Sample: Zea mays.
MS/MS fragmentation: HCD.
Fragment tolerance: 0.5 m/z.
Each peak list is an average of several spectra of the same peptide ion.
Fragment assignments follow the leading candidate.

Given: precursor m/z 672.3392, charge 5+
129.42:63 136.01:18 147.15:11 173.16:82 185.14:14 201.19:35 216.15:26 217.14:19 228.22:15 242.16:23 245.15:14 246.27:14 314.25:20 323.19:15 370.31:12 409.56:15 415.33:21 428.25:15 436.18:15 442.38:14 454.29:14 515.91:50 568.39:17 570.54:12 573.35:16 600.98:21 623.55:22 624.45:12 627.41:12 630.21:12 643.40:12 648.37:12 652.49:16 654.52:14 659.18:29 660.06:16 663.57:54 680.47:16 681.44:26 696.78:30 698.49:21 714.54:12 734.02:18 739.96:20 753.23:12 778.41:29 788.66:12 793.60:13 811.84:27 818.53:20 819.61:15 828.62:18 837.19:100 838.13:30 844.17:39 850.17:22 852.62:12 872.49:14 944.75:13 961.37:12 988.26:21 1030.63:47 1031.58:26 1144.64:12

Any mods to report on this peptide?
No, there is none to report.

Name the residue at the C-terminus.
K = lysine.

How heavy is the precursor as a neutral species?
3356.660 Da; that is (m/z − 1.00728) times 5.

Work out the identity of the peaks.
147.15 (y(1)), 173.16 (a(2)), 201.19 (b(2)), 246.27 (y(2)), 314.25 (b(3)), 442.38 (b(4)), 454.29 (y(4)), 515.91 (y(9)^2), 568.39 (y(5)), 570.54 (b(5)), 623.55 (y(11)^2), 627.41 (b(6)), 663.57 (y(6)-H2O), 680.47 (b(7)-H2O), 681.44 (y(6)), 698.49 (b(7)), 778.41 (y(21)^3), 788.66 (y(14)^2), 818.53 (y(7)), 837.19 (y(15)^2), 944.75 (y(17)^2), 988.26 (y(18)^2), 1030.63 (y(9)), 1031.58 (y(9) 13C)

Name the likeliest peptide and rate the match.
TVLQQGAINTDELSSKPSQDSQPDHLNAHVK
P(correct): 99%

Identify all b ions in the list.
b2, b3, b4, b5, b6 and b7.

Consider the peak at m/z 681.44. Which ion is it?
The peak at m/z 681.44 is assigned to y(6), which represents the last 6 residues (LNAHVK), charge 1+.

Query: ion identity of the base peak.
m/z 837.19 is y(15)^2: the last 15 residues (PSQDSQPDHLNAHVK), charge 2+.

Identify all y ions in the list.
y1, y2, y4, y5, y6, y7, y9, y11, y14, y15, y17, y18 and y21.